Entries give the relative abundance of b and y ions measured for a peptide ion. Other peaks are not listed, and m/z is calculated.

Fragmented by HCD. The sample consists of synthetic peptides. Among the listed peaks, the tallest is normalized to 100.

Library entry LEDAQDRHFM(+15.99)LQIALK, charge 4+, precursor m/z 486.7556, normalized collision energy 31
842.909 (4) = b14^2
832.496 (4) = y7
793.927 (11) = y13^2
758.409 (12) = y12^2
750.849 (32) = b12^2
686.819 (18) = b11^2
636.866 (12) = y10^2
630.277 (43) = b10^2
610.977 (100) = y15^3
572.377 (3) = y5
567.963 (86) = y14^3
557.257 (3) = b5
529.621 (32) = y13^3
490.286 (4) = y8^2
483.225 (8) = b8^2
444.318 (19) = y4
420.521 (8) = b10^3
331.234 (14) = y3
260.197 (24) = y2
243.134 (20) = b2
147.113 (50) = y1

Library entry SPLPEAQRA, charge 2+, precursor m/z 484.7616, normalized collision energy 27
784.431 (13) = y7
671.347 (100) = y6
574.294 (5) = y5
445.252 (5) = y4
441.246 (4) = y8^2
392.719 (11) = y7^2
336.177 (28) = y6^2
298.176 (17) = b3
185.092 (19) = b2

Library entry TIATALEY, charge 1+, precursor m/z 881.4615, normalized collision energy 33
596.293 (4) = y5
571.345 (10) = b6
458.261 (49) = b5
424.208 (9) = y3
387.224 (43) = b4
311.124 (11) = y2
286.176 (93) = b3
215.139 (100) = b2
182.081 (3) = y1

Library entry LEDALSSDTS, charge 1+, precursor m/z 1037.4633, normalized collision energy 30
932.421 (3) = b9
831.373 (4) = b8
795.337 (3) = y8
716.346 (2) = b7
680.310 (2) = y7
629.314 (7) = b6
609.273 (4) = y6
542.282 (20) = b5
496.189 (8) = y5
429.198 (100) = b4
409.157 (4) = y4
358.161 (70) = b3
322.124 (3) = y3
243.134 (28) = b2
207.098 (7) = y2

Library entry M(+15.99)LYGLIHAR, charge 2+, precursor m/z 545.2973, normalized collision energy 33
942.552 (12) = y8
829.468 (100) = y7
666.405 (87) = y6
609.383 (26) = y5
594.296 (2) = b5
496.299 (47) = y4
481.212 (4) = b4
471.780 (7) = y8^2
424.190 (20) = b3
415.238 (11) = y7^2
383.215 (27) = y3
333.706 (5) = y6^2
305.195 (4) = y5^2
261.127 (26) = b2
246.156 (10) = y2
175.119 (65) = y1

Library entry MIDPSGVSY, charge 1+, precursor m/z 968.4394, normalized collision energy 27
787.365 (20) = b8
724.315 (25) = y7
700.333 (100) = b7
609.288 (86) = y6
601.265 (14) = b6
544.244 (5) = b5
512.235 (1) = y5
457.212 (2) = b4
425.203 (2) = y4
360.159 (9) = b3
269.113 (3) = y2

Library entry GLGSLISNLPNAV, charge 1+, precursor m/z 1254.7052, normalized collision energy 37
855.493 (3) = b9
742.409 (4) = b8
628.366 (7) = b7
541.334 (12) = b6
428.250 (57) = b5
400.219 (62) = y4
315.166 (100) = b4
303.166 (14) = y3
228.134 (28) = b3
189.123 (3) = y2
171.113 (26) = b2
118.086 (2) = y1

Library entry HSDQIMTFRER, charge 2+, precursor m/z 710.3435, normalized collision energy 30
1245.568 (17) = b10
641.814 (17) = y10^2
540.785 (100) = y8^2
225.098 (17) = b2
175.119 (50) = y1

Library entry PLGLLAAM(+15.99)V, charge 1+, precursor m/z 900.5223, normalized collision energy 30
783.443 (15) = b8
636.408 (47) = b7
565.371 (64) = b6
520.280 (12) = y5
494.334 (58) = b5
407.196 (12) = y4
381.250 (100) = b4
336.159 (12) = y3
268.166 (45) = b3
265.122 (19) = y2
211.144 (16) = b2

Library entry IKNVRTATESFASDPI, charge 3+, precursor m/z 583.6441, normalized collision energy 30
1247.674 (2) = b11
1100.606 (4) = b10
1013.574 (5) = b9
884.531 (2) = b8
809.415 (2) = b15^2
783.484 (2) = b7
760.889 (41) = b14^2
703.375 (6) = b13^2
659.859 (21) = b12^2
624.341 (17) = b11^2
550.807 (12) = b10^2
507.291 (4) = b9^2
356.229 (2) = b3
344.182 (6) = y3
242.186 (3) = b2
229.155 (100) = y2
132.102 (3) = y1

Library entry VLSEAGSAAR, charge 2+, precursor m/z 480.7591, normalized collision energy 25
861.442 (6) = y9
748.358 (100) = y8
661.326 (12) = y7
532.284 (24) = y6
500.271 (2) = b5
461.247 (22) = y5
431.225 (6) = y9^2
429.234 (2) = b4
404.225 (3) = y4
374.683 (6) = y8^2
317.193 (2) = y3
300.192 (5) = b3
213.160 (39) = b2

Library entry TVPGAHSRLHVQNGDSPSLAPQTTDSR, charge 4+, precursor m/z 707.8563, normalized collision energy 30
1155.638 (1) = b11
1075.538 (2) = y10
1013.017 (25) = b20^2
988.506 (5) = y9
977.498 (13) = b19^2
920.956 (30) = b18^2
877.440 (13) = b17^2
875.422 (11) = y8
828.914 (15) = b16^2
804.385 (100) = y7
785.398 (9) = b15^2
707.332 (12) = y6
586.799 (2) = y11^2
585.296 (1) = b17^3
579.273 (21) = y5
478.226 (4) = y4
438.215 (8) = y8^2
402.696 (64) = y7^2
377.178 (1) = y3
262.151 (23) = y2
201.123 (7) = b2
175.119 (3) = y1